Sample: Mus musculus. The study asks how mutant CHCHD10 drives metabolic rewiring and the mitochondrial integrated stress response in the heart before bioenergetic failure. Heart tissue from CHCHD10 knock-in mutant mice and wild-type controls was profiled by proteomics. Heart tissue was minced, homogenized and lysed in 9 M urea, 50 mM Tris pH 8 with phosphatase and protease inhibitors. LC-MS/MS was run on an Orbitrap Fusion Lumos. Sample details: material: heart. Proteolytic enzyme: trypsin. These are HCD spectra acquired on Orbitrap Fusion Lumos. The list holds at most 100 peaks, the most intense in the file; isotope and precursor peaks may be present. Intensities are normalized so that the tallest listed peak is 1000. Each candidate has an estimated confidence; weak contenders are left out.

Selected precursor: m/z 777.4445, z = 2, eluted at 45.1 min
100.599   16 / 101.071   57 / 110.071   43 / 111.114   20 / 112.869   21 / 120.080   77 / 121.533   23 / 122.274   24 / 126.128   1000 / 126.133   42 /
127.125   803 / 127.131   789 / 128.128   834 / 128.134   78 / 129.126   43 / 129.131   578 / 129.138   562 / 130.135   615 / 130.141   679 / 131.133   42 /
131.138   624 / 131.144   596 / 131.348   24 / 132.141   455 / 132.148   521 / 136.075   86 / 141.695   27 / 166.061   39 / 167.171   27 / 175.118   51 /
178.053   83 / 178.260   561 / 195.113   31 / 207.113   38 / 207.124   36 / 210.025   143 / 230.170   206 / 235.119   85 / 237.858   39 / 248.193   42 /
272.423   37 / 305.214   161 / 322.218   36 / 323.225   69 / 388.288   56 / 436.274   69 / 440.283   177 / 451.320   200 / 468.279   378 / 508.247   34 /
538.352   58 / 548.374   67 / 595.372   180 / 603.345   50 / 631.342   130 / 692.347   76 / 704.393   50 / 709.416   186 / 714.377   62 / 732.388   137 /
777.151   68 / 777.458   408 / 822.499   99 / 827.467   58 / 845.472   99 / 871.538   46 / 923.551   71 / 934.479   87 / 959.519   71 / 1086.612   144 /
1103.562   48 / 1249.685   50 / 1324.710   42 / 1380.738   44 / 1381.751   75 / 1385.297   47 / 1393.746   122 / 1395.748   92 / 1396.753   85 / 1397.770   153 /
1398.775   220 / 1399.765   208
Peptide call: [+304.2071]-YYTLNGSK[+304.2071] (confidence 99%)
PTMs: a TMTpro tag on the N-terminus and a TMTpro tag on K8; Calculated mass: 1552.8746 Da; Share of listed intensity explained: 73%; Cleavages seen: 7 of 7; Organism: Mus musculus; Observed mass: 1552.874 Da; Order not shown by the fragments: none
Ions assigned: y1 (451.320); y2 (538.352); y3 (595.372); y4 (709.416); y5 (822.499); y6 (923.551); y7 (1086.612); b1 (468.279); b2 (631.342); b3 (732.388); b4 (845.472); b5 (959.519); b7 (1103.562); b3-H2O (714.377); b4-H2O (827.467); a1 (440.283); a2 (603.345); a3 (704.393); imm(Y) (136.075); whole tag (305.214); reporter (126.128); reporter (126.133); reporter (127.125); reporter (127.131); reporter (128.128); reporter (128.134); reporter (129.126); reporter (129.131); reporter (129.138); reporter (130.135); reporter (130.141); reporter (131.133); reporter (131.138); reporter (131.144); reporter (132.141); reporter (132.148)